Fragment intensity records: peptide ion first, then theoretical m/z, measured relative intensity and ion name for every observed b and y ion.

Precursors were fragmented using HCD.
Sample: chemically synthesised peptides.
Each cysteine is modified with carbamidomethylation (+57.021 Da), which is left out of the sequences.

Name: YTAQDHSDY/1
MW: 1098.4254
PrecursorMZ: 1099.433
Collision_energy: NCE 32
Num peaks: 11
182.081 8 y1
265.118 22 b2
521.199 100 y4
579.241 28 b5
636.226 56 y5
716.300 72 b6
764.285 18 y6
803.332 32 b7
835.322 31 y7
918.359 58 b8
936.369 30 y8

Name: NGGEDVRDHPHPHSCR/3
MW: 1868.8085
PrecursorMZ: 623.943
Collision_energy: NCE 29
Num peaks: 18
175.119 9 y1
328.650 21 y5(2+)
397.180 9 y6(2+)
445.706 41 y7(2+)
490.713 10 b9(2+)
514.236 34 y8(2+)
539.239 5 b10(2+)
559.241 4 y4
607.768 30 b11(2+)
656.293 100 y5
656.295 100 b12(2+)
699.334 9 y11(2+)
793.352 16 y6
843.359 30 b8
849.879 11 y14(2+)
878.390 9 y15(2+)
980.418 41 b9
1214.530 9 b11

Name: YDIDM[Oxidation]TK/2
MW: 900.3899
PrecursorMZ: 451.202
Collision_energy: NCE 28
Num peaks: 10
147.113 3 y1
248.160 7 y2
279.098 49 b2
312.157 3 y5(2+)
392.182 1 b3
395.196 13 y3
507.209 1 b4
510.223 43 y4
623.307 100 y5
738.334 93 y6

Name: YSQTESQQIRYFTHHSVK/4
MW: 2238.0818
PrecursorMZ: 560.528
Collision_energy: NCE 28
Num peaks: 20
147.113 38 y1
235.640 7 y4(2+)
251.103 47 b2
304.169 6 y5(2+)
333.213 7 y3
470.272 19 y4
515.276 6 y12(3+)
544.286 47 y13(3+)
587.301 26 y14(3+)
587.809 7 y9(2+)
620.983 63 y15(3+)
644.352 25 y10(2+)
663.669 15 y16(3+)
692.680 28 y17(3+)
708.379 45 y6
708.381 45 y11(2+)
772.410 26 y12(2+)
815.926 100 y13(2+)
880.447 58 y14(2+)
930.971 100 y15(2+)

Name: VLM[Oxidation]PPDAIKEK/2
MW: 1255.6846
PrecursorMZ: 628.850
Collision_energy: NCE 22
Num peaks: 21
147.113 2 y1
213.160 12 b2
276.155 2 y2
360.195 42 b3
404.250 2 y3
449.256 6 y8(2+)
457.248 1 b4
491.276 2 b9(2+)
522.773 79 y9(2+)
554.301 1 b5
555.797 1 b10(2+)
579.315 11 y10(2+)
588.372 3 y5
669.328 1 b6
703.398 1 y6
800.451 6 y7
853.449 1 b8
897.504 100 y8
981.544 1 b9
1044.539 11 y9
1110.586 1 b10